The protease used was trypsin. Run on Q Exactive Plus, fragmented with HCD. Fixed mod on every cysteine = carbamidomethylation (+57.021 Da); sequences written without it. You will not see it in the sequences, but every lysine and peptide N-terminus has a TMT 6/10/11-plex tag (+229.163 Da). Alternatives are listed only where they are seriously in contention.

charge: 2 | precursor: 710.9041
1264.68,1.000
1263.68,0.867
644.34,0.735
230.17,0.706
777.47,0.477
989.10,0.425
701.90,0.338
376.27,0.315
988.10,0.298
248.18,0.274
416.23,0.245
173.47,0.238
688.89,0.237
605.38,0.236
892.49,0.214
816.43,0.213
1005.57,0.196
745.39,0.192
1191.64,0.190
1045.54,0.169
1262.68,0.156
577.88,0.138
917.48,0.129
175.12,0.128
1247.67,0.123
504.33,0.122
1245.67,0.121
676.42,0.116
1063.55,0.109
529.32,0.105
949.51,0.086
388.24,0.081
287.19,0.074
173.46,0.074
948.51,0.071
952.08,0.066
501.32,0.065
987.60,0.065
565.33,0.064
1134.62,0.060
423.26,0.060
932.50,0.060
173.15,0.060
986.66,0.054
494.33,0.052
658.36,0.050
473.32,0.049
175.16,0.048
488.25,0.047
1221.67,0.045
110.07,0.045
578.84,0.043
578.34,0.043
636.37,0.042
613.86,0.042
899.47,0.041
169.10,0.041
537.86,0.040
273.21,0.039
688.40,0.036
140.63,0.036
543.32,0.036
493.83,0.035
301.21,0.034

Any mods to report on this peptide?
Modifications to report: none.

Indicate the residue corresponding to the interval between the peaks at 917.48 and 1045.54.
A difference of 128.06 is observed; it matches glutamine (Q), residue mass 128.06.

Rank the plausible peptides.
1. GELDTATQK [confident]

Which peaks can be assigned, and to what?
- 376.27: y1
- 504.33: y2
- 605.38: y3
- 676.42: y4
- 777.47: y5
- 892.49: y6
- 1005.57: y7
- 1134.62: y8
- 287.19: b1
- 416.23: b2
- 529.32: b3
- 644.34: b4
- 745.39: b5
- 816.43: b6
- 917.48: b7
- 1045.54: b8
- 899.47: b7-H2O
- 388.24: a2
- 501.32: a3
- 701.90: prec-H2O++
- 230.17: tag ion

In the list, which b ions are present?
b1, b2, b3, b4, b5, b6, b7 and b8.

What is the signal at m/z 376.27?
You are looking at y1 at m/z 376.27, which corresponds to the last residue (K), charge 1+.

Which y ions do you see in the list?
y1, y2, y3, y4, y5, y6, y7 and y8.